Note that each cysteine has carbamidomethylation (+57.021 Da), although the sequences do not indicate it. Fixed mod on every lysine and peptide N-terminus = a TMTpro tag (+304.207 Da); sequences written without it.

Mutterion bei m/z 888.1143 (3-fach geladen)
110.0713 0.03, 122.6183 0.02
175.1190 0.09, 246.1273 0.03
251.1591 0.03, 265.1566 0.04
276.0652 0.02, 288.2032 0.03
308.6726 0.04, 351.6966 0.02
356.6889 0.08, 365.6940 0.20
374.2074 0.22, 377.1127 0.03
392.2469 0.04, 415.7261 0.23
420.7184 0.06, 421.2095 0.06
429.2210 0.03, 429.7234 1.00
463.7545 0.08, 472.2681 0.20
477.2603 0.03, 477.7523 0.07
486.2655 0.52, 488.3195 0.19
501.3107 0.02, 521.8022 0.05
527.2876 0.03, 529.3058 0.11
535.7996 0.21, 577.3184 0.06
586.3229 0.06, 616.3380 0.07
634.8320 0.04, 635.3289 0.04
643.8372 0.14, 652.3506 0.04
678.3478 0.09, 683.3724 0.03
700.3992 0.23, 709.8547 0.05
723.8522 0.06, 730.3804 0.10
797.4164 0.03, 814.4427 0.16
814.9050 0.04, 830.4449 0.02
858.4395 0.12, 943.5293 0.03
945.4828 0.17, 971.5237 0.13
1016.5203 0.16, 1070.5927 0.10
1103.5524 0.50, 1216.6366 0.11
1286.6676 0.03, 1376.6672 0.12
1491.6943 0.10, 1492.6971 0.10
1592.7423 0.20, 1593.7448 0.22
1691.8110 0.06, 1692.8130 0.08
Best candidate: SHSNQLVTDCISAMNPDTVLR - 0.99
Modifications: only the fixed ones
Calculated mass: 2661.3175 Da
Mass error: +1.3 ppm
Share of listed intensity explained: 85%
Cleavages seen: 18 of 20
From protein: 3'(2'),5'-bisphosphate nucleotidase 1 (Bpnt1, Q9Z0S1)
Residues: 197-217
Taxon: Mus musculus
Identified fragments: {"imm(H)": 110.0713, "y(1)": 175.1190, "b(2)²⁺": 265.1566, "internal DC": 276.0652, "y(2)": 288.2032, "b(3)²⁺": 308.6726, "b(4)-H2O²⁺": 356.6889, "b(4)²⁺": 365.6940, "internal TDC": 377.1127, "b(1)": 392.2469, "b(5)-H2O²⁺": 420.7184, "b(5)-NH3²⁺": 421.2095, "b(5)²⁺": 429.7234, "b(6)-H2O²⁺": 477.2603, "b(6)-NH3²⁺": 477.7523, "b(6)²⁺": 486.2655, "y(4)": 488.3195, "a(2)": 501.3107, "b(7)-NH3²⁺": 527.2876, "b(2)": 529.3058, "b(7)²⁺": 535.7996, "b(8)-H2O²⁺": 577.3184, "b(8)²⁺": 586.3229, "b(3)": 616.3380, "b(9)-H2O²⁺": 634.8320, "b(9)-NH3²⁺": 635.3289, "b(9)²⁺": 643.8372, "y(6)-NH3": 683.3724, "y(6)": 700.3992, "b(10)²⁺": 723.8522, "b(4)": 730.3804, "y(7)-NH3": 797.4164, "y(7)": 814.4427, "b(12)-H2O²⁺": 814.9050, "a(5)": 830.4449, "b(5)": 858.4395, "a(6)": 943.5293, "y(8)": 945.4828, "b(6)": 971.5237, "y(9)": 1016.5203, "b(7)": 1070.5927, "y(10)": 1103.5524, "y(11)": 1216.6366, "b(9)": 1286.6676, "y(12)": 1376.6672, "y(13)": 1491.6943, "y(13) 13C": 1492.6971, "y(14)": 1592.7423, "y(14) 13C": 1593.7448, "y(15)": 1691.8110, "y(15) 13C": 1692.8130}

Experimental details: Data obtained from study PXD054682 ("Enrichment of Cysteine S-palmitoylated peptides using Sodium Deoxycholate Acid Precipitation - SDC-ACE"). The study's record names Acyrthosiphon pisum and Mus musculus. Sample details: material: tissue membrane protein fraction (pooled TMT mix of six tissues); tmt channels: kidney, heart, brain, liver, brown adipose tissue, white adipose tissue (2 replicates each), tissue mixture; extract: SDC-ACE enriched de-palmitoylated peptides; method: TMTpro labelling, high pH RP fractionation, Orbitrap Exploris 480, HCD; fraction: high pH fraction 04. Enzymatic digestion was performed using trypsin. These are HCD spectra.